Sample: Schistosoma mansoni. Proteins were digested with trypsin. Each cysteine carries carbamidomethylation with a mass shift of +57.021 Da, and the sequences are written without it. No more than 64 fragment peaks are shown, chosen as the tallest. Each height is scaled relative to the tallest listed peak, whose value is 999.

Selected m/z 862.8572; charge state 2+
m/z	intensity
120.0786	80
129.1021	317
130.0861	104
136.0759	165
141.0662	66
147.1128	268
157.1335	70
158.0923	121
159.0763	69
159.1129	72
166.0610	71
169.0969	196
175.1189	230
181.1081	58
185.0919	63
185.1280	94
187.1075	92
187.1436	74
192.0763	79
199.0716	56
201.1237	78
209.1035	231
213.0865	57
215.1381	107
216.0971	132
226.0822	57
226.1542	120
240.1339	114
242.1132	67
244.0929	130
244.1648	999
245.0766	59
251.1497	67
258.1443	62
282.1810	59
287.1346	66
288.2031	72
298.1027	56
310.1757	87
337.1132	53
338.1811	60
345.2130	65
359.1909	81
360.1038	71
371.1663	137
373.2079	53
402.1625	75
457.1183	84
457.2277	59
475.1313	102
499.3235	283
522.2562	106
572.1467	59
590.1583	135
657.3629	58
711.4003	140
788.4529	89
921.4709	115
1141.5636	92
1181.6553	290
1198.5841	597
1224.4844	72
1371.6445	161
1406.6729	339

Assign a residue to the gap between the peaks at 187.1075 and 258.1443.
gap=71.0368; residue=alanine (A); residue mass=71.0371

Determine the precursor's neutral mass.
1723.700 Da = 2 × (m/z − 1.00728).

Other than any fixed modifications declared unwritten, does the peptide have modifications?
Nope.

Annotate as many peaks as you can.
147.1128,y1 +K
244.1648,y2 +P
359.1909,y3 +D
522.2562,y4 +Y
1224.4844,y10
187.1075,b2 +VS
258.1443,b3 +A
129.1021,y1-H2O
130.0861,y1-NH3
226.1542,y2-H2O
169.0969,b2-H2O
240.1339,b3-H2O
159.1129,a2
360.1038,int. EDD
402.1625,int. SANE
475.1313,int. EDDD
136.0759,Y immonium

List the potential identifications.
- VSANEDDDEDIYDPK (prob. 99%)